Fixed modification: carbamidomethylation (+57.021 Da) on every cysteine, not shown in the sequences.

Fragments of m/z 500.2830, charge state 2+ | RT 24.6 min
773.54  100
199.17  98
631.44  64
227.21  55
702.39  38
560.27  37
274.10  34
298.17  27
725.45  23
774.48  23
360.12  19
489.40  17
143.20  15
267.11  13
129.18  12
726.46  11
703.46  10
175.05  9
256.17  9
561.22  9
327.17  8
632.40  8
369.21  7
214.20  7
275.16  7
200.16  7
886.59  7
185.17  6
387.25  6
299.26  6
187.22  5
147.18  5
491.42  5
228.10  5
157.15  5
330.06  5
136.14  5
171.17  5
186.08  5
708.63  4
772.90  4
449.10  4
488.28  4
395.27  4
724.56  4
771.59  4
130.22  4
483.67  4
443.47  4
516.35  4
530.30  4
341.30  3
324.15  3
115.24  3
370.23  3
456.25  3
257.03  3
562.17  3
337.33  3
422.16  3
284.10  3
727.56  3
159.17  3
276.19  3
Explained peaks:
175.05	y1
360.12	y3
489.40	y4
560.27	y5
631.44	y6
702.39	y7
773.54	y8
886.59	y9
227.21	b2
298.17	b3
369.21	b4
157.15	y1-H2O
199.17	a2
341.30	a4
561.22	y5 iso1
632.40	y6 iso1
703.46	y7 iso1
774.48	y8 iso1
Matches: {"LLAAAAEGQR": "very high"}
Elemental formula: C42H74N14O14 | Calculated monoisotopic mass: 998.5509 Da | Error: +0.6 ppm | Explained intensity: 65% | Cleavages seen: 8 of 9 | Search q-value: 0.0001 | Residues whose order the peaks leave open: G8-Q9

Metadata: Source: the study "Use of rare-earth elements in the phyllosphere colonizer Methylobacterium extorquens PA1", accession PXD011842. The sample originates from Methylorubrum extorquens PA1. Proteins were proteolysed with trypsin. Fragmentation by HCD; spectra measured on Orbitrap Fusion. The fragment scans are low resolution (about ±0.5 m/z).